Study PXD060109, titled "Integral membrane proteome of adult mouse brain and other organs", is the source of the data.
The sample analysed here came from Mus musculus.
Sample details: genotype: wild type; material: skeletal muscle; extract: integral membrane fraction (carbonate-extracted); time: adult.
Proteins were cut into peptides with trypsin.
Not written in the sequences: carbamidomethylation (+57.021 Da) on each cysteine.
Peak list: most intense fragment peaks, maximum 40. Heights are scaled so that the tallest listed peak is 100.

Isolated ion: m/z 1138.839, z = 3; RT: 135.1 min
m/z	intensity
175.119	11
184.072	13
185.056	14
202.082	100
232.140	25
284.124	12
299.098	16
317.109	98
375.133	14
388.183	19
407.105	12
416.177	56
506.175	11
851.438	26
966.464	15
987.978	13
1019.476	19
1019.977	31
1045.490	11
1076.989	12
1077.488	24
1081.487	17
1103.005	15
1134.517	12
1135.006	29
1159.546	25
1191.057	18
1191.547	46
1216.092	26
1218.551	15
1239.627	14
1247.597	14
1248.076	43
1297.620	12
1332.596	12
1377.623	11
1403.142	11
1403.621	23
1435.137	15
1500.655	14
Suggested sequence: NSDVMDCVILDDGGFLLM(ox)ANHDDYTNQIGR
ID confidence: 0.99
Modified residues: oxidation on M18
Formula: C142H220N40O52S3
Calculated monoisotopic mass: 3413.4962 Da
Explained intensity: 65%
Bond coverage: 14 of 29
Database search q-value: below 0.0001
Precursor neutral mass: 3413.495 Da
What each peak is: y1 = 175.119, b2-H2O = 184.072, b2-NH3 = 185.056, b2 = 202.082, y2 = 232.140, b3-H2O = 299.098, b3 = 317.109, internal-DCV = 375.133, a4 = 388.183, internal-MDC = 407.105, b4 = 416.177, internal-VMDC = 506.175, y7 = 851.438, y8 = 966.464, y18(2+) = 1019.476, y18(2+)+i = 1019.977, y19(2+) = 1076.989, y19(2+)+i = 1077.488, y9 = 1081.487, y10 = 1218.551, y22(2+) = 1247.597, y11 = 1332.596, y12 = 1403.621